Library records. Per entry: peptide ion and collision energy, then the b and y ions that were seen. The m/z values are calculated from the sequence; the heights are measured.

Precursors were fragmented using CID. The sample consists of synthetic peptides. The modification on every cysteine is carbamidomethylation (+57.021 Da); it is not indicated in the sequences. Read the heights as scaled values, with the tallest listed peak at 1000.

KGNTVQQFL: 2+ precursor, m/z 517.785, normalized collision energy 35
186.1237=5 [b2]
201.1108=2 [b4(2+)]
279.1703=416 [y2]
300.1666=16 [b3]
314.6743=8 [b6(2+)]
378.7036=99 [b7(2+)]
401.2143=52 [b4]
407.2289=252 [y3]
452.2378=1000 [b8(2+)]
500.2827=719 [b5]
535.2875=283 [y4]
628.3413=400 [b6]
634.3559=56 [y5]
735.4036=23 [y6]
756.3999=731 [b7]
849.4465=8 [y7]
903.4683=400 [b8]
906.4680=10 [y8]

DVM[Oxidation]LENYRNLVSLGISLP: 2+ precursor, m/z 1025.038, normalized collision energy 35
316.1867=3 [y3]
362.1380=10 [b3]
429.2708=16 [y4]
475.2221=1 [b4]
486.2922=55 [y5]
599.3763=20 [y6]
604.2647=7 [b5]
632.8032=12 [b10(2+)]
682.3373=64 [b11(2+)]
686.4083=89 [y7]
718.3076=34 [b6]
725.8534=48 [b12(2+)]
782.3954=196 [b13(2+)]
785.4767=16 [y8]
787.9305=16 [y14(2+)]
810.9061=862 [b14(2+)]
844.4725=44 [y15(2+)]
867.4482=1000 [b15(2+)]
881.3710=36 [b7]
898.5608=20 [y9]
910.9642=448 [b16(2+)]
917.9902=41 [y16(2+)]
967.5062=877 [b17(2+)]
967.5244=877 [y17(2+)]
1012.6037=11 [y10]
1037.4720=12 [b8]
1151.5150=12 [b9]
1168.7048=5 [y11]
1264.5990=45 [b10]
1331.7682=7 [y12]
1363.6675=419 [b11]
1445.8110=7 [y13]
1450.6995=51 [b12]
1563.7836=200 [b13]
1574.8536=3 [y14]
1620.8051=21 [b14]
1733.8890=27 [b15]
1820.9211=15 [b16]

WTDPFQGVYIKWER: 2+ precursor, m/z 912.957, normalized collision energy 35
288.1343=2 [b2]
304.1616=10 [y2]
403.1612=11 [b3]
490.2408=80 [y3]
497.2794=1 [y7(2+)]
500.2140=2 [b4]
589.8195=28 [y9(2+)]
618.3358=103 [y4]
647.2824=10 [b5]
663.3537=30 [y10(2+)]
668.3402=8 [b11(2+)]
711.8801=1000 [y11(2+)]
731.4199=62 [y5]
761.3799=6 [b12(2+)]
769.3936=158 [y12(2+)]
775.3409=36 [b6]
819.9174=38 [y13(2+)]
825.9012=4 [b13(2+)]
832.3624=12 [b7]
894.4832=184 [y6]
931.4308=24 [b8]
993.5516=31 [y7]
1050.5731=203 [y8]
1094.4941=16 [b9]
1178.6317=72 [y9]
1207.5782=31 [b10]
1325.7001=19 [y10]
1335.6732=12 [b11]
1422.7528=77 [y11]
1521.7526=9 [b12]
1537.7798=18 [y12]
1638.8275=3 [y13]
1650.7952=17 [b13]

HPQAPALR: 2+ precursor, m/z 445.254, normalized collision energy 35
175.1190=13 [y1]
228.6501=2 [y4(2+)]
235.1190=236 [b2]
328.1979=3 [y6(2+)]
358.1979=1 [b7(2+)]
359.2401=4 [y3]
363.1775=4 [b3]
376.7243=1000 [y7(2+)]
434.2146=9 [b4]
456.2929=36 [y4]
527.3300=94 [y5]
531.2674=1 [b5]
602.3045=5 [b6]
655.3886=268 [y6]
715.3886=16 [b7]
752.4413=121 [y7]

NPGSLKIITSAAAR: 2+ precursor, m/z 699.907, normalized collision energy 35
212.1030=19 [b2]
246.1561=29 [y2]
269.1244=32 [b3]
317.1932=39 [y3]
345.2007=14 [y7(2+)]
356.1565=79 [b4]
388.2303=68 [y4]
412.2554=177 [b8(2+)]
469.2405=105 [b5]
475.2623=167 [y5]
506.2953=35 [b10(2+)]
522.3322=20 [y10(2+)]
565.8482=136 [y11(2+)]
576.3100=356 [y6]
577.3324=136 [b12(2+)]
594.3589=395 [y12(2+)]
597.3355=185 [b6]
612.8510=104 [b13(2+)]
642.8853=1000 [y13(2+)]
689.3940=678 [y7]
710.4196=112 [b7]
802.4781=931 [y8]
823.5036=155 [b8]
924.5513=74 [b9]
930.5731=542 [y9]
1011.5833=27 [b10]
1043.6571=188 [y10]
1082.6205=33 [b11]
1130.6892=154 [y11]
1153.6576=30 [b12]
1187.7107=82 [y12]
1224.6947=37 [b13]
1284.7634=5 [y13]

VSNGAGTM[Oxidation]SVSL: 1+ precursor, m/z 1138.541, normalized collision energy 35
405.2344=13 [y4]
429.2092=8 [b5]
486.2307=11 [b6]
552.2698=111 [y5]
587.2784=19 [b7]
653.3174=172 [y6]
710.3389=156 [y7]
734.3138=159 [b8]
781.3760=91 [y8]
821.3458=269 [b9]
838.3975=548 [y9]
920.4142=1000 [b10]
952.4404=472 [y10]
1007.4462=393 [b11]
1039.4724=106 [y11]

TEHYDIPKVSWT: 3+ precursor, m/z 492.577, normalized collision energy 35
231.0975=21 [b2]
266.1135=1 [b4(2+)]
306.1448=17 [y2]
323.6270=20 [b5(2+)]
359.2001=212 [y6(2+)]
368.1565=17 [b3]
380.1690=146 [b6(2+)]
393.1768=4 [y3]
415.7422=16 [y7(2+)]
428.6954=24 [b7(2+)]
473.2556=3 [y8(2+)]
492.2453=3 [y4]
492.7429=3 [b8(2+)]
531.2198=10 [b4]
542.2771=31 [b9(2+)]
554.7873=3 [y9(2+)]
585.7931=87 [b10(2+)]
620.3402=21 [y5]
623.3168=17 [y10(2+)]
646.2467=120 [b5]
678.8328=1000 [b11(2+)]
687.8381=55 [y11(2+)]
717.3930=241 [y6]
759.3308=297 [b6]
830.4771=2 [y7]
856.3835=13 [b7]
945.5040=1 [y8]
984.4785=2 [b8]
1083.5470=3 [b9]
1170.5790=1 [b10]

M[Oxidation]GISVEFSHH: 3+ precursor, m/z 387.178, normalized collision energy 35
147.0715=2 [y2(2+)]
156.0768=198 [y1]
190.5875=37 [y3(2+)]
205.0641=69 [b2]
264.1217=638 [y4(2+)]
293.1357=48 [y2]
318.1482=180 [b3]
328.6430=279 [y5(2+)]
378.1772=143 [y6(2+)]
380.1677=236 [y3]
405.1802=112 [b4]
421.6932=613 [y7(2+)]
478.2352=163 [y8(2+)]
502.7289=72 [b9(2+)]
504.2487=250 [b5]
506.7460=352 [y9(2+)]
527.2361=1000 [y4]
633.2913=192 [b6]
656.2787=181 [y5]
755.3471=7 [y6]
780.3597=9 [b7]
842.3792=19 [y7]
867.3917=3 [b8]
955.4632=1 [y8]
1012.4847=1 [y9]

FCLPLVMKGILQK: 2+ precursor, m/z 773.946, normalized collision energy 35
275.1714=9 [y2]
308.1064=197 [b2]
343.7316=2 [y6(2+)]
388.2554=65 [y3]
409.2519=23 [y7(2+)]
421.1904=151 [b3]
458.7860=21 [y8(2+)]
495.2692=9 [b8(2+)]
501.3395=47 [y4]
515.3281=49 [y9(2+)]
518.2432=45 [b4]
523.7799=32 [b9(2+)]
558.3610=155 [y5]
563.8545=161 [y10(2+)]
580.3220=16 [b10(2+)]
620.3965=326 [y11(2+)]
631.3272=50 [b5]
686.4559=164 [y6]
700.4118=108 [y12(2+)]
700.8932=108 [b12(2+)]
730.3956=380 [b6]
817.4964=253 [y7]
861.4362=61 [b7]
916.5648=133 [y8]
989.5311=29 [b8]
1029.6489=64 [y9]
1046.5526=28 [b9]
1126.7017=1000 [y10]
1159.6366=73 [b10]
1239.7858=137 [y11]
1272.7207=61 [b11]
1399.8164=16 [y12]
1400.7793=49 [b12]